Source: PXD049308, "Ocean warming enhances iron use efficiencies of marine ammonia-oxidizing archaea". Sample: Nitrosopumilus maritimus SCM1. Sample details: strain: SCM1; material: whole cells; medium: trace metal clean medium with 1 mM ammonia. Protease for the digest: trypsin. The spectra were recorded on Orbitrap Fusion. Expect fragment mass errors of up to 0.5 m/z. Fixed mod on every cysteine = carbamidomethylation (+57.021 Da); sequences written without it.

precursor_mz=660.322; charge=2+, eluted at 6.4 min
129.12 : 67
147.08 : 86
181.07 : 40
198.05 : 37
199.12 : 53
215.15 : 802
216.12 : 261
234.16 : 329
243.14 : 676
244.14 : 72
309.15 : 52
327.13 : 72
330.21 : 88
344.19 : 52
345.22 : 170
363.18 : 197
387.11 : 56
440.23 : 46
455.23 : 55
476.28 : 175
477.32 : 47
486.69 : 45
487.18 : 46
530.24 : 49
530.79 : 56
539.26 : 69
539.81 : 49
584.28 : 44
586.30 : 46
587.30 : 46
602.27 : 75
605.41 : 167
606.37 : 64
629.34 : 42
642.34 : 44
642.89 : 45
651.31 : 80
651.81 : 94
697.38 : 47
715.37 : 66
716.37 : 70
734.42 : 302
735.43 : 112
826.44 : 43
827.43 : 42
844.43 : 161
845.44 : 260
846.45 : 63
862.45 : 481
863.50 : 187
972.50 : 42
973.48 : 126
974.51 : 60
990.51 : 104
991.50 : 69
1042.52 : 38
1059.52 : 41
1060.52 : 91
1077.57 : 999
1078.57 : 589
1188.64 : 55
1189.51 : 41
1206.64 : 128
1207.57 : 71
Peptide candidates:
1. LESQQEEIESK	99%
Mods: none
Molecular formula: C54H90N14O24
Intensity explained: 83%
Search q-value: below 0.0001
Observed mass: 1318.629 Da
Residues the ladder does not order: none
Fragment assignments: 1077.57 = y9; 215.15 = a2; 243.14 = b2; 1078.57 = y9+i; 862.45 = y7; 234.16 = y2; 734.42 = y6; 845.44 = y7-17; 363.18 = y3; 863.50 = y7+i; 476.28 = y4; 345.22 = y3-18; 605.41 = y5; 844.43 = b7; 1206.64 = y10; 973.48 = y8-17; 735.43 = y6+i; 990.51 = y8; 1060.52 = y9-17; 330.21 = b3; 147.08 = y1; 651.31 = prec-18^2; 1207.57 = y10+i; 716.37 = y6-18; 991.50 = y8+i; 539.26 = y9^2; 129.12 = y1-18; 715.37 = b6; 606.37 = y5+i; 846.45 = y7-17+i; 974.51 = y8-17+i; 1188.64 = y10-18; 697.38 = b6-18; 477.32 = y4+i; 586.30 = b5; 440.23 = b4-18; 826.44 = b7-18; 972.50 = y8-18; 1059.52 = y9-18